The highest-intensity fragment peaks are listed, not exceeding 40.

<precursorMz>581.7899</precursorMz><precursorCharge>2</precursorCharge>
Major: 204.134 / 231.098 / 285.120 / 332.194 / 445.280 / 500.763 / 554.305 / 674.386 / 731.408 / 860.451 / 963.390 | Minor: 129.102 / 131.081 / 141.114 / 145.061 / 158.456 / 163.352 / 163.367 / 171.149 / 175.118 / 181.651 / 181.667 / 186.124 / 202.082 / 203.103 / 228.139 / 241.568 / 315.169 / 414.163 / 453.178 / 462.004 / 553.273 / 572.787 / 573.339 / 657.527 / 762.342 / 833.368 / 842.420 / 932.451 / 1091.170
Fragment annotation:
mz,ion
129.102,y1-H2O
145.061,b2
186.124,y2-H2O
202.082,b3
203.103,int. TE-CO
204.134,y2
231.098,int. TE
285.120,b4-H2O
315.169,y3-NH3
332.194,y3
414.163,b5-H2O
445.280,y4
500.763,y10-H2O(2+)
572.787,precursor-H2O(2+)
573.339,y5
674.386,y6
731.408,y7
860.451,y8
Proposed sequence: SGGTEGTQLQGK
Reliability: 0.99
PTMs: none | Elemental formula: C46H79N15O20 | Calculated mass: 1161.5626 Da | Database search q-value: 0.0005 | Protein match: F420H(2)-dependent quinone reductase Rv1558 (Rv1558, P9WP11) | Location: 25-36 | Organism: Mycobacterium tuberculosis | Neutral mass: 1161.565 Da | Stretches of unproven order: S1-G2, G11-K12

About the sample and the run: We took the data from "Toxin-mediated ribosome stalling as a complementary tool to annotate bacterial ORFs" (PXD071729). Sample origin: Mycobacterium tuberculosis H37Rv. enzyme=trypsin. The experiment used Orbitrap Eclipse as its mass spectrometer.